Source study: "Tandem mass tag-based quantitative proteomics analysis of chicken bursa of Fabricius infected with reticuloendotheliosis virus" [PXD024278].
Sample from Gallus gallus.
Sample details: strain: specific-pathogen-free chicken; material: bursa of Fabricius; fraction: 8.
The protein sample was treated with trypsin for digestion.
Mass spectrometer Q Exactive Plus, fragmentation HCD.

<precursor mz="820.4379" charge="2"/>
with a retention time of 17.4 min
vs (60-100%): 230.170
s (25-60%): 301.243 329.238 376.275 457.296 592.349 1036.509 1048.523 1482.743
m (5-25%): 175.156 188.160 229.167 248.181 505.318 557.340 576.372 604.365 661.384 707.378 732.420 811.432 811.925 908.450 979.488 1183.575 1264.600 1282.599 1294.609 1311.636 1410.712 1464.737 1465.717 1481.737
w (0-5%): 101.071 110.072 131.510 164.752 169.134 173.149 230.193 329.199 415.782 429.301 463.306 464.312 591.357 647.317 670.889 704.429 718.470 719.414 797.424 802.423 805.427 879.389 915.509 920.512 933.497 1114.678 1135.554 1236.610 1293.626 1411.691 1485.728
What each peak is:
* 230.170 = tag ion
* 592.349 = y3
* 329.238 = b1
* 457.296 = b2
* 376.275 = y1
* 1048.523 = b8
* 301.243 = a1
* 1036.509 = y8
* 1183.575 = y9
* 811.925 = precursor-NH3++
* 1311.636 = y10
* 811.432 = precursor-H2O++
* 604.365 = b3
* 908.450 = y6
* 732.420 = b5
* 1294.609 = y10-NH3
* 661.384 = b4
* 1264.600 = b10
* 576.372 = a3
* 505.318 = y2
* 707.378 = y4
* 979.488 = y7
* 429.301 = a2
* 704.429 = a5
* 1293.626 = y10-H2O
* 933.497 = b7
* 1135.554 = b9
* 647.317 = y10-H2O++
* 1236.610 = a10
* 101.071 = Q immonium
* 802.423 = b6-NH3
Leading candidate: (+229.16)-VQFGASNDSEK(+229.16)
ID confidence: 99%
Modifications: a TMT 6/10/11-plex tag on the N-terminus and a TMT 6/10/11-plex tag on K11; Theoretical neutral mass: 1638.8619 Da; Share of listed intensity explained: 77%; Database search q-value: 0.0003; Precursor neutral mass: 1638.861 Da; Order taken from the database: S6-N7